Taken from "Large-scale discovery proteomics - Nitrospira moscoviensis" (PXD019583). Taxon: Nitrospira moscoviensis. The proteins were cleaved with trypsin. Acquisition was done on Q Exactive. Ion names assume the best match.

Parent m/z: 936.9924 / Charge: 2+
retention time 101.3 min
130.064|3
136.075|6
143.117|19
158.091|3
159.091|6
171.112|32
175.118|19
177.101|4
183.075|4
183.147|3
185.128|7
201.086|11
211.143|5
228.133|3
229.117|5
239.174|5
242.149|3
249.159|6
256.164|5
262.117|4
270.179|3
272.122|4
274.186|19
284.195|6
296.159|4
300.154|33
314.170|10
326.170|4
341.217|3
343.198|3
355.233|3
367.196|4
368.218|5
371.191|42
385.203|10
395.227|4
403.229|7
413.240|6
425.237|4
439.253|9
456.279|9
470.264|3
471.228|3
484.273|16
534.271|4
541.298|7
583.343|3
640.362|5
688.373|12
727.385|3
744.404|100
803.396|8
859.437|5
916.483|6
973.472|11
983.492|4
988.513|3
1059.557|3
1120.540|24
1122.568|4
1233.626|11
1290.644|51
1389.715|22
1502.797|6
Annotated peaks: 175.12 y1 | 274.19 y2 | 403.23 y3 | 534.27 y4 | 744.40 y6 | 859.44 y7 | 973.47 y8 | 1120.54 y9 | 1233.63 y10 | 1290.64 y11 | 1389.72 y12 | 1502.80 y13 | 171.11 b2 | 300.15 b3 | 371.19 b4 | 484.27 b5 | 583.34 b6 | 640.36 b7 | 158.09 y1-NH3 | 143.12 a2 | 343.20 a4 | 456.28 a5 | 183.08 internal EA-H2O | 183.15 internal PI-CO | 185.13 internal AL | 201.09 internal EA | 211.14 internal PI | 229.12 internal VE | 262.12 internal FN | 270.18 internal LVG | 284.20 internal ALV | 296.16 internal EAL-H2O | 314.17 internal EAL | 326.17 internal DPI | 341.22 internal ALVG | 413.24 internal VEAL | 471.23 internal PIME
Suggested sequence: AVEALVGLFNDPIMEVR (confidence 99%)
Mods: none
Error: -6.0 ppm
Explained intensity: 79%
Backbone bonds with an ion: 14 of 16
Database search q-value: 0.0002
Organism: Nitrospira moscoviensis
Order not shown by the fragments: A1-V2, P12-I13